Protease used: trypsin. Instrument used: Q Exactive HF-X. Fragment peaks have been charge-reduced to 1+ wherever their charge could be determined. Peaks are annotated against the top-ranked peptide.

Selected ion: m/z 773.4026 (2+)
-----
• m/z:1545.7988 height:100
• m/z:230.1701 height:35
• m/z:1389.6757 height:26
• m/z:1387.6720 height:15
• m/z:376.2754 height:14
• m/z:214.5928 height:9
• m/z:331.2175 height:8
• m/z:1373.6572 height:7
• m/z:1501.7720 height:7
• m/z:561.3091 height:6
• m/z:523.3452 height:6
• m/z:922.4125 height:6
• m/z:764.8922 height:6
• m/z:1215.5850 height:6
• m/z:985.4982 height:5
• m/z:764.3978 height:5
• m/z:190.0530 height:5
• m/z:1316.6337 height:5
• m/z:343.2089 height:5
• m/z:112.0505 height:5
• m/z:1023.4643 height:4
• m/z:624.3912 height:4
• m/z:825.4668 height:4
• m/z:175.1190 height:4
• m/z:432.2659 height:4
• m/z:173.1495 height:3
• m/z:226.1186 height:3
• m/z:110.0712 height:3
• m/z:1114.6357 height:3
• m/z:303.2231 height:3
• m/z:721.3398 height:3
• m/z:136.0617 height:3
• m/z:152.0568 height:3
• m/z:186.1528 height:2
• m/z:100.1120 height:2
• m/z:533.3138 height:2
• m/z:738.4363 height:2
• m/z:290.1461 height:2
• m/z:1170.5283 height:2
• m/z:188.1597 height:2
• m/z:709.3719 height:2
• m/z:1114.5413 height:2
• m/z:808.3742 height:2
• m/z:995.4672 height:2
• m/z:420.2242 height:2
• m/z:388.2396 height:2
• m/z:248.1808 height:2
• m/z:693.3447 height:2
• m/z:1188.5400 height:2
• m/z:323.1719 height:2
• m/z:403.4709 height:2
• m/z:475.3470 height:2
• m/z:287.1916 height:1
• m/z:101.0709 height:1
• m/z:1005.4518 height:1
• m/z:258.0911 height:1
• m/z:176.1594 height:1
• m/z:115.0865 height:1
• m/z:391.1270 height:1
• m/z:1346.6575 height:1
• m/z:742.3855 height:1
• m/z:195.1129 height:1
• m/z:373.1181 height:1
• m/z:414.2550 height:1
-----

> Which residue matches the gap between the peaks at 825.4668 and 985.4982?
For a gap of 160.0314, the match is cysteine (C) with carbamidomethylation, with residue mass 160.0306.

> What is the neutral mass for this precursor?
Neutral mass: 1544.791 Da; formula: (m/z − 1.00728) × 2.

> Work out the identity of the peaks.
376.2754 is y1; 523.3452 is y2; 624.3912 is y3; 738.4363 is y4; 825.4668 is y5; 985.4982 is y6; 1114.5413 is y7; 1215.5850 is y8; 331.2175 is b1; 432.2659 is b2; 561.3091 is b3; 721.3398 is b4; 808.3742 is b5; 922.4125 is b6; 1023.4643 is b7; 1170.5283 is b8; 414.2550 is b2-H2O; 1005.4518 is b7-H2O; 303.2231 is a1; 533.3138 is a3; 693.3447 is a4; 995.4672 is a7; 764.3978 is prec-H2O 2+; 764.8922 is prec-NH3 2+; 1545.7988 is prec; 373.1181 is int(TEC[Carbamidomethyl]-H2O); 391.1270 is int(TEC[Carbamidomethyl]); 230.1701 is intact tag

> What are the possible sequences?
[TMT6plex]-TTEC[Carbamidomethyl]SNTFK[TMT6plex] 99%

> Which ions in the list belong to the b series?
b1, b2, b3, b4, b5, b6, b7 and b8.

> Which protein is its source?
WD40 repeat-containing protein SMU1 (SMU1, Q2TAY7), residues 380 to 388.